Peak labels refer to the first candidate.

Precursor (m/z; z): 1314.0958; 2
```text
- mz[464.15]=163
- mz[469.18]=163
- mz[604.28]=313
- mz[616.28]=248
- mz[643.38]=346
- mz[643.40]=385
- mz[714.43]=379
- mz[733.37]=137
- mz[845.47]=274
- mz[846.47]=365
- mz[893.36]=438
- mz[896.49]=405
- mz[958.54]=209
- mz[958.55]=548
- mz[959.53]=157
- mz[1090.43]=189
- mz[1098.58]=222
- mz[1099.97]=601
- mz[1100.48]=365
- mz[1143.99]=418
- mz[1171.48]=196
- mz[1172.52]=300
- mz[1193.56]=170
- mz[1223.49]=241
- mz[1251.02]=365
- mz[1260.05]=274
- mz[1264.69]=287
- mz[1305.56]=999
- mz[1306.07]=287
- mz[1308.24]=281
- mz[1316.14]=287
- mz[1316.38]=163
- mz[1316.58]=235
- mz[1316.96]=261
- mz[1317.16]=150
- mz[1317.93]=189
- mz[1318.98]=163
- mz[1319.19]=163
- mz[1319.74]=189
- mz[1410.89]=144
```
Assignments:
- y8, 733.37
- y9 +C[Carbamidomethyl], 893.36
- y13, 1223.49
- b6, 643.40
- b7 +A, 714.43
- b8 +M, 845.47
- b9 +I, 958.55
- b10-H2O, 1100.48
- b11-NH3, 1172.52
- precursor-NH3^2+, 1306.07
- b9 M+1, 959.53
Peptide: GTKIKDAMIC[Carbamidomethyl]AGASGVSSC[Carbamidomethyl]MGDSGGPL
Match probability: 90%
Calculated mass: 2626.1859 Da | Explained intensity: 30% | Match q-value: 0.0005 | Source protein: Chymotrypsinogen A (P00766) | Protein positions: 173-199

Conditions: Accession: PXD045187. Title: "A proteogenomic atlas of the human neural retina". Species: Homo sapiens. Sample details: material: neural retina; clinical group: healthy (no visual impairment). enzyme=chymotrypsin. Data were collected on timsTOF Pro 2. Expect fragment mass errors of up to 0.5 m/z.